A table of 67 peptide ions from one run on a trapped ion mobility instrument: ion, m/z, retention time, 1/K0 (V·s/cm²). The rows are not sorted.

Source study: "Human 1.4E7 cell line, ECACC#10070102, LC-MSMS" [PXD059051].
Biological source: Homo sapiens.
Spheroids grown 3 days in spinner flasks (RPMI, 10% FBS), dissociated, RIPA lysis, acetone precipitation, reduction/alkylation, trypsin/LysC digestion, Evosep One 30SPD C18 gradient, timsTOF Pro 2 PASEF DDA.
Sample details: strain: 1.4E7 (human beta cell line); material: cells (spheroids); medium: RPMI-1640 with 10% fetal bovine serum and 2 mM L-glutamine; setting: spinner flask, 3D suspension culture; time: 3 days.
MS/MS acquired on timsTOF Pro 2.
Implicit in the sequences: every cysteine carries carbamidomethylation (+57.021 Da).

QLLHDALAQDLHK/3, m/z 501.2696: 19.3 min, 1/K0 0.789
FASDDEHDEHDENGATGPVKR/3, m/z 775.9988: 6.7 min, 1/K0 0.919
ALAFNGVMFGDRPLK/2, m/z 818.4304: 32.4 min, 1/K0 1.120
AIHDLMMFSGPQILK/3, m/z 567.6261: 35.0 min, 1/K0 0.833
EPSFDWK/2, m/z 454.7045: 22.8 min, 1/K0 0.760
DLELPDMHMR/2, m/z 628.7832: 28.8 min, 1/K0 0.922
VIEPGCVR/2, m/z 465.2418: 11.2 min, 1/K0 0.790
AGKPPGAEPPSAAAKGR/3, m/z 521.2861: 7.7 min, 1/K0 0.855
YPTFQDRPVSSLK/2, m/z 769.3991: 19.3 min, 1/K0 1.086
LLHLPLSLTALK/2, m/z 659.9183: 36.2 min, 1/K0 0.980
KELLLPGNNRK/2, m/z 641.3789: 9.4 min, 1/K0 0.930
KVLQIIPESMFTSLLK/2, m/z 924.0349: 41.6 min, 1/K0 1.163
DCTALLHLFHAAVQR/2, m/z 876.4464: 36.1 min, 1/K0 1.181
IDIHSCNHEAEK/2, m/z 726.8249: 6.3 min, 1/K0 0.987
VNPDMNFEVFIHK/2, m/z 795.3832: 33.1 min, 1/K0 1.049
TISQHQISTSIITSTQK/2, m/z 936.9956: 19.4 min, 1/K0 1.145
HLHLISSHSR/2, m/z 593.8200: 6.0 min, 1/K0 0.927
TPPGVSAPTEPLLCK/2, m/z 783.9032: 24.9 min, 1/K0 1.042
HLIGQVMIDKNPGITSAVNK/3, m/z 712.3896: 22.9 min, 1/K0 0.918
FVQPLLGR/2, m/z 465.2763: 24.0 min, 1/K0 0.793
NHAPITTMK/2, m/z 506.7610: 7.1 min, 1/K0 0.872
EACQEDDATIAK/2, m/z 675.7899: 8.0 min, 1/K0 0.936
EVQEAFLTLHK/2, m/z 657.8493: 23.5 min, 1/K0 0.973
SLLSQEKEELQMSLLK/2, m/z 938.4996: 33.5 min, 1/K0 1.187
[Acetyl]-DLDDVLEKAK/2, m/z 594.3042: 21.8 min, 1/K0 0.921
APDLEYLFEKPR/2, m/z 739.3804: 32.5 min, 1/K0 1.065
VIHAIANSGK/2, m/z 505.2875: 6.4 min, 1/K0 0.854
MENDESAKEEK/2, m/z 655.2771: 4.3 min, 1/K0 0.945
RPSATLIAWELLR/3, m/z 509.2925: 37.1 min, 1/K0 0.813
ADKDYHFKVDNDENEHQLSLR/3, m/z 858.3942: 15.7 min, 1/K0 0.943
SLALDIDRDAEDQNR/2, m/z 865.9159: 20.8 min, 1/K0 1.088
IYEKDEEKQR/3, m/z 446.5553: 4.5 min, 1/K0 0.759
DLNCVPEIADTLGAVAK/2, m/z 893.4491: 38.7 min, 1/K0 1.105
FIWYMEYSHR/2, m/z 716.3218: 31.0 min, 1/K0 1.006
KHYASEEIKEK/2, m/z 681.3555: 4.7 min, 1/K0 0.943
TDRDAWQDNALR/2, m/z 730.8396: 14.9 min, 1/K0 0.984
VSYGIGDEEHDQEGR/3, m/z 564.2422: 11.7 min, 1/K0 0.832
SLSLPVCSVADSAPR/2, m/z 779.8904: 29.5 min, 1/K0 1.072
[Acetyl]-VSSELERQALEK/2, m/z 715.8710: 23.3 min, 1/K0 0.976
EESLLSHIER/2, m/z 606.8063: 21.6 min, 1/K0 0.912
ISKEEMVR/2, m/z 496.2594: 7.0 min, 1/K0 0.829
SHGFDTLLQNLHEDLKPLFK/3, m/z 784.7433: 40.0 min, 1/K0 0.990
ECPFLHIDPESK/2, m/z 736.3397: 24.7 min, 1/K0 0.997
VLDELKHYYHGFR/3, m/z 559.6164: 24.1 min, 1/K0 0.829
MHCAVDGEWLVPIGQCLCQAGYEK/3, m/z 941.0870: 36.2 min, 1/K0 1.014
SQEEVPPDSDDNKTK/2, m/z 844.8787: 5.8 min, 1/K0 1.037
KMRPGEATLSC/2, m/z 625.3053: 8.4 min, 1/K0 0.919
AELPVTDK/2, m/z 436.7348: 11.6 min, 1/K0 0.769
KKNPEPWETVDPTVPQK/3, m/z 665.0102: 18.6 min, 1/K0 0.902
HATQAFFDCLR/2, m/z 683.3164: 23.8 min, 1/K0 0.961
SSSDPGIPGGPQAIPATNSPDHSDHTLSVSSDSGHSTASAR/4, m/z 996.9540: 18.5 min, 1/K0 1.129
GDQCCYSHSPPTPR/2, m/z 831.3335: 8.2 min, 1/K0 1.046
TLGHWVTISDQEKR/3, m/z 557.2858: 17.8 min, 1/K0 0.835
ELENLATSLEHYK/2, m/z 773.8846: 28.8 min, 1/K0 1.070
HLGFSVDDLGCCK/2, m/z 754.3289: 25.2 min, 1/K0 1.015
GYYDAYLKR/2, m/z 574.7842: 17.9 min, 1/K0 0.912
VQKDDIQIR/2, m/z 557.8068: 9.5 min, 1/K0 0.891
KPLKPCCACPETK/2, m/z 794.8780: 5.6 min, 1/K0 1.010
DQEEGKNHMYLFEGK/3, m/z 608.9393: 17.9 min, 1/K0 0.910
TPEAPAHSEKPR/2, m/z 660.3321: 4.9 min, 1/K0 0.959
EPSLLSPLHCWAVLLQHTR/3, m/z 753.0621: 41.5 min, 1/K0 0.977
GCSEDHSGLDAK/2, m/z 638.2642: 5.2 min, 1/K0 0.918
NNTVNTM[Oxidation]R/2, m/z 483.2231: 4.5 min, 1/K0 0.786
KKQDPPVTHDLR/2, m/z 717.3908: 5.6 min, 1/K0 0.955
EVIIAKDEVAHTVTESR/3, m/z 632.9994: 16.9 min, 1/K0 0.898
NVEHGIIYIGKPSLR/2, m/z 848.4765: 21.5 min, 1/K0 1.141
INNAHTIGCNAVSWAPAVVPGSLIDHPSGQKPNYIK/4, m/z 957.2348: 31.1 min, 1/K0 1.109